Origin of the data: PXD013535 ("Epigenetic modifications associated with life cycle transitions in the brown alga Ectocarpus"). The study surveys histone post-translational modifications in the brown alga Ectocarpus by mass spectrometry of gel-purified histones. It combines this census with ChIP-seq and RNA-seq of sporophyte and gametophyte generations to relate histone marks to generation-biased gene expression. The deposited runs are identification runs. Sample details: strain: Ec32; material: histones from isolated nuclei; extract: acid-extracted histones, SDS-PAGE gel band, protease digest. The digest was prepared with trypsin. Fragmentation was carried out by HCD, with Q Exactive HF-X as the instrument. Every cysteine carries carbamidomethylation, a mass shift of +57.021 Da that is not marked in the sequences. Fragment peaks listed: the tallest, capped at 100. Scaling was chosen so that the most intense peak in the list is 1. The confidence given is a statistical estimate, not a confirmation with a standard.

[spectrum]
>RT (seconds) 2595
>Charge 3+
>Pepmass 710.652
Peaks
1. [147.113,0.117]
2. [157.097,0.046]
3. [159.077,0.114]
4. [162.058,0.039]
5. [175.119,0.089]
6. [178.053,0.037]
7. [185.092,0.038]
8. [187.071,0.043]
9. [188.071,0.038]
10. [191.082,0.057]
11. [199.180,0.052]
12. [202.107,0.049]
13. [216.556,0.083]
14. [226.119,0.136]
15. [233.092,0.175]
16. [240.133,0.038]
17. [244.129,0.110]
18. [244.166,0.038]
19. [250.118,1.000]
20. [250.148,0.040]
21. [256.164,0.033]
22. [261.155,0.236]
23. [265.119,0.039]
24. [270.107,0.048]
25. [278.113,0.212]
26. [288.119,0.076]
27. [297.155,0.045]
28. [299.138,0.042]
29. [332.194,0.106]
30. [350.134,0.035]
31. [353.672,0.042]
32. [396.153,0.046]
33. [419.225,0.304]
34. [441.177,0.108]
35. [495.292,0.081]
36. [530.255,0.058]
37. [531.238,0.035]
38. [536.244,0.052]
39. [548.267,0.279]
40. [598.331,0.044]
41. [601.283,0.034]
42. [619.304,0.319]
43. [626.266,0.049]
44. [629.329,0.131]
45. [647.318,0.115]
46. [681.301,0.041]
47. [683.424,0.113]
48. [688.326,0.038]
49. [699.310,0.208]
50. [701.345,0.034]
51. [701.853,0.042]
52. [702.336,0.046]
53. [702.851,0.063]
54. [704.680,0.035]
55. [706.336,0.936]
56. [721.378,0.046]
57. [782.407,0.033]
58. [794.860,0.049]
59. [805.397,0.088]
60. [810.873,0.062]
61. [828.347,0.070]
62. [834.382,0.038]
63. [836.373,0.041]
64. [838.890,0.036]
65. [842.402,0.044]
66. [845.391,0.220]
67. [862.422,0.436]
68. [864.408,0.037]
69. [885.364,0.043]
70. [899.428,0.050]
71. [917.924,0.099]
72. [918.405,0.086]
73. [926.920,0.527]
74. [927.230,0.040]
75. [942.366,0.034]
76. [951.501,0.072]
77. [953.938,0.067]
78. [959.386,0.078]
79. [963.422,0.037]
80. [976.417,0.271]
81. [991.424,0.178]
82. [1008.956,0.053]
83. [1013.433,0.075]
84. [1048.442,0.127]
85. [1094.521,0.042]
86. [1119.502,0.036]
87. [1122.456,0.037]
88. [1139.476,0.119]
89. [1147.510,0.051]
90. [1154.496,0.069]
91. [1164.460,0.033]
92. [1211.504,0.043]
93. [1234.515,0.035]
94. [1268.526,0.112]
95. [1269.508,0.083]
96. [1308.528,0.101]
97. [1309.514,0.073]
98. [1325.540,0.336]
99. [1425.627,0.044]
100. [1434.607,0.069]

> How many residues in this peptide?
It has 18 residues.

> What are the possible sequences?
NYYTRYDYEGVSAESANK, firm

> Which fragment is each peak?
y1 = 147.113, GV internal = 157.097, SA internal = 159.077, EG internal = 187.071, y2-NH3 = 244.129, a2 = 250.118, y2 = 261.155, YT internal = 265.119, SAE-H2O internal = 270.107, b2 = 278.113, SAE internal = 288.119, y3 = 332.194, YEG internal = 350.134, y7(2+) = 353.672, y4 = 419.225, b3 = 441.177, y5-H2O = 530.255, y5-NH3 = 531.238, TRYD internal = 536.244, y5 = 548.267, y6 = 619.304, b5-NH3 = 681.301, y7-H2O = 688.326, y7 = 706.336, y14(2+) = 794.860, y8 = 805.397, y15(2+) = 845.391, y9 = 862.422, y16-H2O(2+) = 917.924, y16-NH3(2+) = 918.405, y16(2+) = 926.920, b7-NH3 = 959.386, b7 = 976.417, b8-NH3 = 1122.456, b8 = 1139.476, b9 = 1268.526, b10-NH3 = 1308.528, b10 = 1325.540

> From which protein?
Uncharacterized protein (Esi_0430_0005, D8LN90), residues 938 to 955.

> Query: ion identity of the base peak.
What appears at m/z 250.118 is a2, namely the first 2 residues (NY), charge 1+, minus CO.